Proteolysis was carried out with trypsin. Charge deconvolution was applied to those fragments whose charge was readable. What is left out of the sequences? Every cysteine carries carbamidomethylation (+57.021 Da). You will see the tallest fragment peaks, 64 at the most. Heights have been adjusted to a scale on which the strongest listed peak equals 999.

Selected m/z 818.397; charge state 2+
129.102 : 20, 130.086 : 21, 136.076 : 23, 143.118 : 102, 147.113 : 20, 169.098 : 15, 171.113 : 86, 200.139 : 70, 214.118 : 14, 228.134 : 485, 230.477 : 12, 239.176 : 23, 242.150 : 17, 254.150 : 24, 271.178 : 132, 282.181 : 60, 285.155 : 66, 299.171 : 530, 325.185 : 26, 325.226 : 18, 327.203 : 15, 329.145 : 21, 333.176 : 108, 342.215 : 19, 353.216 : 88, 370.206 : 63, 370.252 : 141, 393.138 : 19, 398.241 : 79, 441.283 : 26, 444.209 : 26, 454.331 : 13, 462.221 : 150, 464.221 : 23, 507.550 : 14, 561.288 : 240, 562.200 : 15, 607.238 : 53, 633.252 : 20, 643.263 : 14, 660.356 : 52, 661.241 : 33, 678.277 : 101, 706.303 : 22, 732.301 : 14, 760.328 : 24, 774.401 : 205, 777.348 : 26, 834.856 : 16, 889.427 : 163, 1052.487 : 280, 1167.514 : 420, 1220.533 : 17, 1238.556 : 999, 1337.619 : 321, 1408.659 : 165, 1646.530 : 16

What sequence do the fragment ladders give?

The 2+ precursor ion, m/z 818.397, has neutral mass 1634.779 Da.

y ladder (C-terminus first), start = water + proton (19.018):
y1 147.113: +128.095 = K
y ion 333.176: +186.063 = a gap (could be W, or A + D, or E + G, in either order)
y ion 462.221: +129.045 = E
y ion 561.288: +99.067 = V
y ion 660.356: +99.068 = V
y ion 774.401: +114.045 = N
y ion 889.427: +115.026 = maybe D
y ion 1052.487: +163.060 = Y
y ion 1167.514: +115.027 = D
y ion 1238.556: +71.042 = A
y ion 1337.619: +99.063 = V
y ion 1408.659: +71.040 = A
Remaining mass between the last y ion and MH+: 227.13 = a gap (could be A + R, or L/I + N, or Q + V, in either order)

b series, reading in from the N-terminus, initial value a proton (1.007):
b ion 228.134: +227.127 = a gap (could be A + R, or L/I + N, or Q + V, in either order)
b ion 299.171: +71.037 = A
b ion 398.241: +99.070 = V

So far the sequence reads [gap 227.127]AVADY[gap 115.026]NVVE[gap 186.063]K, with masses in place of the unread parts.

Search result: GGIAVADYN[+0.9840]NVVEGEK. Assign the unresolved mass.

227.127 = GGI (calculated 227.127)
115.026 = N[+0.9840] (calculated 115.027)
186.063 = GE (calculated 186.064)
The peptide's calculated mass is 1634.779 Da.

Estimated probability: 95%
Fragment assignments: 129.102 [y1-H2O]; 130.086 [y1-NH3]; 136.076 [imm(Y)]; 143.118 [int. GI-CO]; 147.113 [y1]; 171.113 [int. GI]; 200.139 [a3]; 214.118 [int. NV]; 228.134 [b3]; 242.150 [int. GIA]; 271.178 [a4]; 299.171 [b4]; 329.145 [int. N[+0.9840]NV]; 333.176 [y3]; 393.138 [int. YN[+0.9840]N]; 398.241 [b5]; 444.209 [y4-H2O]; 462.221 [y4]; 561.288 [y5]; 660.356 [y6]; 774.401 [y7]; 889.427 [y8]; 1052.487 [y9]; 1167.514 [y10]; 1220.533 [y11-H2O]; 1238.556 [y11]; 1337.619 [y12]; 1408.659 [y13]